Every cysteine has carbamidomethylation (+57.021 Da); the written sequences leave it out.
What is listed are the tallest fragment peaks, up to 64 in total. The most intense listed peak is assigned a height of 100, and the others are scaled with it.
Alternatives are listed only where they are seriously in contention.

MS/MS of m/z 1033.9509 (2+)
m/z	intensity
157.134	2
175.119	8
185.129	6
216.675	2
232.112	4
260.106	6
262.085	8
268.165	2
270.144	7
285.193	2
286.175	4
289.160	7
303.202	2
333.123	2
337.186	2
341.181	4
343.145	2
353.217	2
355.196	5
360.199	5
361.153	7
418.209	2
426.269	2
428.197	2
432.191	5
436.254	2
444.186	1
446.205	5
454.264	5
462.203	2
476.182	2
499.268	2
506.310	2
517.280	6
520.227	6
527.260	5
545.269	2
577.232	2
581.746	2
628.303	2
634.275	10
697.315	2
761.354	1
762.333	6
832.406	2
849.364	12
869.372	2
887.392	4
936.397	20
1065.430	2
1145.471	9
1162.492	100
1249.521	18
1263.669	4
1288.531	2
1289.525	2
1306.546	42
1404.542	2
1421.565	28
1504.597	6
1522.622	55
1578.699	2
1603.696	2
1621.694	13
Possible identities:
  LATCVTDGSPESSQNCANR (prob. 0.99)
Molecular formula: C79H131N27O34S2
Precursor mass error: +3.8 ppm
Bonds covered: 17 of 18
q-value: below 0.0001
Source protein: High-affinity branched chain amino acid ABC transporter, amino acid-binding protein (FRAAL0792, Q0RSK1)
Protein positions: 44-62
Taxon: Frankia alni
Precursor neutral mass: 2065.887 Da
Ions assigned: 157.134 a2, 175.119 y1, 185.129 b2, 232.112 CV-28 internal, 260.106 CV internal, 262.085 TC internal, 268.165 b3-18, 286.175 b3, 289.160 y2, 333.123 ATC internal, 343.145 TCV-18 internal, 360.199 y3, 361.153 TCV internal, 418.209 a4, 428.197 b4-18, 432.191 ATCV internal, 446.205 b4, 462.203 TCVT internal, 476.182 CVTD internal, 517.280 a5, 520.227 y4, 527.260 b5-18, 545.269 b5, 581.746 y10(2+), 628.303 b6-18, 634.275 y5, 761.354 b7, 762.333 y6, 849.364 y7, 887.392 b9-18, 936.397 y8, 1065.430 y9, 1145.471 y10-17, 1162.492 y10, 1249.521 y11, 1288.531 y12-18, 1289.525 y12-17, 1306.546 y12, 1404.542 y13-17, 1421.565 y13, 1504.597 y14-18, 1522.622 y14, 1603.696 y15-18, 1621.694 y15

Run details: Sample source (organism): Frankia alni ACN14a. Sample details: strain: ACN14a. Enzymatic digestion was performed using trypsin. The measurements were made on Q Exactive.